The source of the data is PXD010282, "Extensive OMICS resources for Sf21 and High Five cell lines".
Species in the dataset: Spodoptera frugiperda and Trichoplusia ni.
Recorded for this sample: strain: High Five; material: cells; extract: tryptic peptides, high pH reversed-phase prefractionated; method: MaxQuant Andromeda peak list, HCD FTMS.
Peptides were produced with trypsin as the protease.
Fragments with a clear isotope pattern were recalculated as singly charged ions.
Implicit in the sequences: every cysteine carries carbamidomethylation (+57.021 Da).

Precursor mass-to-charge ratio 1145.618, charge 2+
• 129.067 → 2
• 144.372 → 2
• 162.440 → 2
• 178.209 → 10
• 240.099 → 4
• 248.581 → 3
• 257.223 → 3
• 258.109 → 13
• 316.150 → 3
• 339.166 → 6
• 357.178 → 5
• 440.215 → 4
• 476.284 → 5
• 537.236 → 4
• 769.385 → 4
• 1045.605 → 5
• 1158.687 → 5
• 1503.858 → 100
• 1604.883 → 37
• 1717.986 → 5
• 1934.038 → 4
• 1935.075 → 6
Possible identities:
#1 EQVTDITPTFLTQQVISTLR, 0.90
Mods: none; Molecular formula: C101H168N26O34; Intensity explained: 67%; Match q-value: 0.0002
Marked peaks:
• 129.067 → 2 unknown
• 144.372 → 2 unknown
• 162.440 → 2 unknown
• 178.209 → 10 unknown
• 240.099 → 4 b2-H2O
• 248.581 → 3 unknown
• 257.223 → 3 unknown
• 258.109 → 13 b2
• 316.150 → 3 internal VTD
• 339.166 → 6 b3-H2O
• 357.178 → 5 b3
• 440.215 → 4 b4-H2O
• 476.284 → 5 y4
• 537.236 → 4 unknown
• 769.385 → 4 unknown
• 1045.605 → 5 y9
• 1158.687 → 5 y10
• 1503.858 → 100 y13
• 1604.883 → 37 unknown
• 1717.986 → 5 y15
• 1934.038 → 4 unknown
• 1935.075 → 6 unknown